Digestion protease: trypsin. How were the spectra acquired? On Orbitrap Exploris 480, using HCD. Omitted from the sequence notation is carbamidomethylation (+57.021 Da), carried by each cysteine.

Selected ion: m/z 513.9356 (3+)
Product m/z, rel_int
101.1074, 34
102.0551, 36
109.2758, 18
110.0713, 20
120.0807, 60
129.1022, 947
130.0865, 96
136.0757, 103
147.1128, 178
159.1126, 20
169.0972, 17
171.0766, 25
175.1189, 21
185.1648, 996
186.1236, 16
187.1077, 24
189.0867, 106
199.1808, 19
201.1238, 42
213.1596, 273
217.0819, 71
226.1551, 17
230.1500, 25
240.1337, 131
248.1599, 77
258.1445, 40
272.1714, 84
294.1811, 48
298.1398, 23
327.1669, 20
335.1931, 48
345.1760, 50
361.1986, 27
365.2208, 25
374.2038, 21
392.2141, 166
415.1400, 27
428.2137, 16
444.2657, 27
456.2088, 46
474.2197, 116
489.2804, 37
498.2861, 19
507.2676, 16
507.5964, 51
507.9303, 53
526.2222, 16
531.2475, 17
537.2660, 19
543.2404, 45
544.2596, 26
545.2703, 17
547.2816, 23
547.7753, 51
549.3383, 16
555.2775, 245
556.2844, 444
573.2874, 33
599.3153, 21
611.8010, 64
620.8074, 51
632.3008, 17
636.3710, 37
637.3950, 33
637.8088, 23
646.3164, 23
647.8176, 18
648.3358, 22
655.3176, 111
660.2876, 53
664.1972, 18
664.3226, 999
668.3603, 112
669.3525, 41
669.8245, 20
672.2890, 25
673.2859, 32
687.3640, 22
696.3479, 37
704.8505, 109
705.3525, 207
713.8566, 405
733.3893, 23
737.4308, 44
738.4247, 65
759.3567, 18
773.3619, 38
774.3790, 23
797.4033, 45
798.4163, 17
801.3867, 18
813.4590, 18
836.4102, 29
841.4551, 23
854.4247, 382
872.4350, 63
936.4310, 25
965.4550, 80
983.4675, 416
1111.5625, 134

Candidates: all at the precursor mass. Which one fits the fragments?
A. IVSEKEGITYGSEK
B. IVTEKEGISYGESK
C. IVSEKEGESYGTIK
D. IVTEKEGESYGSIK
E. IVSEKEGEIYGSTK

The answer is E. How many b and y ions does each candidate match? 10 for A, 4 for B, 12 for C, 4 for D and 16 for E.

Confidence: 99%
Peak identities: 147.1128 -> y1; 248.1599 -> y2; 335.1931 -> y3; 392.2141 -> y4; 555.2775 -> y5; 668.3603 -> y6; 797.4033 -> y7; 854.4247 -> y8; 983.4675 -> y9; 1111.5625 -> y10; 556.2844 -> y10^2; 620.8074 -> y11^2; 664.3226 -> y12^2; 713.8566 -> y13^2; 213.1596 -> b2; 872.4350 -> b8; 129.1022 -> y1-18; 130.0865 -> y1-17; 230.1500 -> y2-18; 374.2038 -> y4-18; 537.2660 -> y5-18; 836.4102 -> y8-18; 965.4550 -> y9-18; 547.2816 -> y10-18^2; 547.7753 -> y10-17^2; 611.8010 -> y11-18^2; 655.3176 -> y12-18^2; 704.8505 -> y13-18^2; 185.1648 -> a2; 507.9303 -> precursor-18^3; 159.1126 -> VS-28 internal; 169.0972 -> VS-18 internal; 171.0766 -> ST-18 internal; 187.1077 -> VS internal; 189.0867 -> ST internal; 217.0819 -> SE internal; 240.1337 -> EK-18 internal; 258.1445 -> EK internal; 327.1669 -> SEK-18 internal; 345.1760 -> SEK internal; 474.2197 -> SEKE internal; 101.1074 -> K immonium; 102.0551 -> E immonium; 136.0757 -> Y immonium
Another precursor seems to contribute: KPSDDEKTSALAFK (3+), giving 226.1551 -> b2; 294.1811 -> y2; 365.2208 -> y3; 428.2137 -> b4; 543.2404 -> b5; 549.3383 -> y5; 636.3710 -> y6